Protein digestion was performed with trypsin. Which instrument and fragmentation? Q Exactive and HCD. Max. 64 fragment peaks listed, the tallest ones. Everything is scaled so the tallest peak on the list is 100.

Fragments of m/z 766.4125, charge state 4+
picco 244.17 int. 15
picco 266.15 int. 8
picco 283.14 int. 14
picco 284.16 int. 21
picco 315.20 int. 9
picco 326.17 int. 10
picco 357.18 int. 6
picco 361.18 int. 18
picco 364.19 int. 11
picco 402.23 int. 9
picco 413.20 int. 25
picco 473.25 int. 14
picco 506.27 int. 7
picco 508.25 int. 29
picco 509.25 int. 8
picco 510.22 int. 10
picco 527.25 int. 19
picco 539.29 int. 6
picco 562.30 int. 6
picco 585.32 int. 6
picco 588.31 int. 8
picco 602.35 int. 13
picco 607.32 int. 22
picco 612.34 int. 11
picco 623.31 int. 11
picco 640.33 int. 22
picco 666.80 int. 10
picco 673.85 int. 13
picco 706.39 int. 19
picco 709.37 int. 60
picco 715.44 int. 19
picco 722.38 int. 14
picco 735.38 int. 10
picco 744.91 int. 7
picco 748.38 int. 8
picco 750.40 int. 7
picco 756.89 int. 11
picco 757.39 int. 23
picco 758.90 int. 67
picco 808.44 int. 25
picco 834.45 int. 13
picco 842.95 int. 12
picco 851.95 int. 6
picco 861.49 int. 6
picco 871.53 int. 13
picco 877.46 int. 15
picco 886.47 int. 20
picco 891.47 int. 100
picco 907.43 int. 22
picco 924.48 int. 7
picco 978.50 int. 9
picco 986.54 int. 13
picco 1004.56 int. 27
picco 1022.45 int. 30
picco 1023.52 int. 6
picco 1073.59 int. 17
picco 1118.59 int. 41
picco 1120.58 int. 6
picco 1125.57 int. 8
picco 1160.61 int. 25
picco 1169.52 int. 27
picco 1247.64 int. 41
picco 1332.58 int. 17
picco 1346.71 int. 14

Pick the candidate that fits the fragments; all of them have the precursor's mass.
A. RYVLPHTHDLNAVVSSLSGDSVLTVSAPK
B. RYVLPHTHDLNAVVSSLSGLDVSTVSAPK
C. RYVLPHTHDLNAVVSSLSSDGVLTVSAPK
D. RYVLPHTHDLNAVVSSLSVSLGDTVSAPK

Option C. Totals of matched b and y ions: 17 for A, 16 for B, 19 for C and 16 for D.

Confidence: 99%
Ion assignments:
244.17  y2
315.20  y3
402.23  y4
602.35  y6
715.44  y7
871.53  y9
986.54  y10
1073.59  y11
1160.61  y12
1004.56  b8
1346.71  b11
673.85  b11²⁺
709.37  b12²⁺
473.25  b12³⁺
758.90  b13²⁺
506.27  b13³⁺
808.44  b14²⁺
539.29  b14³⁺
851.95  b15²⁺
585.32  y6-NH3
750.40  b13-NH3²⁺
842.95  b15-H2O²⁺
886.47  b16-H2O²⁺
Probably mixed in: SPVENLGQVVFGER/2 at m/z 765.90, with b3 284.16, y3 361.18, b4 413.20, y4 508.25, b5 527.25, y5 607.32, b6 640.33, y6 706.39, y7 834.45, y8 891.47, b9 924.48, y10 1118.59, y11 1247.64